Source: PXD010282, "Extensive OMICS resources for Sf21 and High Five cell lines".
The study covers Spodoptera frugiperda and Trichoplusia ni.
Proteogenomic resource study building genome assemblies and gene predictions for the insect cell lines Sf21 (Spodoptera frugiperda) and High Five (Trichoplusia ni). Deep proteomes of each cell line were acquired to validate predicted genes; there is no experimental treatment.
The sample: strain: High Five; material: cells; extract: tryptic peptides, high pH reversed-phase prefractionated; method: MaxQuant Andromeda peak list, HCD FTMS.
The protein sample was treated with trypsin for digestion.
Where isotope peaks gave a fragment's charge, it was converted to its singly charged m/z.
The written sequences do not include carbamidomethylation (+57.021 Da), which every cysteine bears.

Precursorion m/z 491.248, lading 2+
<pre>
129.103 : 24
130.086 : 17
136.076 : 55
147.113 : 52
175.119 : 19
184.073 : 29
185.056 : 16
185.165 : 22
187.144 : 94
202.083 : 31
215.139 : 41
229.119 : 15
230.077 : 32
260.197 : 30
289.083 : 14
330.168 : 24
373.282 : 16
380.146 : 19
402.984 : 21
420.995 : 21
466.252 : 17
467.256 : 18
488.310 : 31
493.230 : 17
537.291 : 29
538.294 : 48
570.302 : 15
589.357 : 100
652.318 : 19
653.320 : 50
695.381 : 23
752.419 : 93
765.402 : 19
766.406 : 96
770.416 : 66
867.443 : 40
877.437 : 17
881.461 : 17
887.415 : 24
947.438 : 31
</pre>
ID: NDYTDLLK
Posterior probability: 0.99
Could also be: n/a
PTMs: none
Bonds covered: 7 of 7
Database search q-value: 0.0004
Protein match: Zinc finger CCHC domain-containing protein 7 (LOC113501722, A0A7E5WDI5)
Residues: 1002-1009
Organism: Trichoplusia ni
Labelled peaks: 147.113 (y1) | 260.197 (y2) | 373.282 (y3) | 488.310 (y4) | 589.357 (y5) | 752.419 (y6) | 867.443 (y7) | 230.077 (b2) | 129.103 (y1-H2O) | 130.086 (y1-NH3) | 202.083 (a2) | 330.168 (int(TDL)) | 380.146 (int(DYT)) | 493.230 (int(YTDL)) | 136.076 (imm. Y)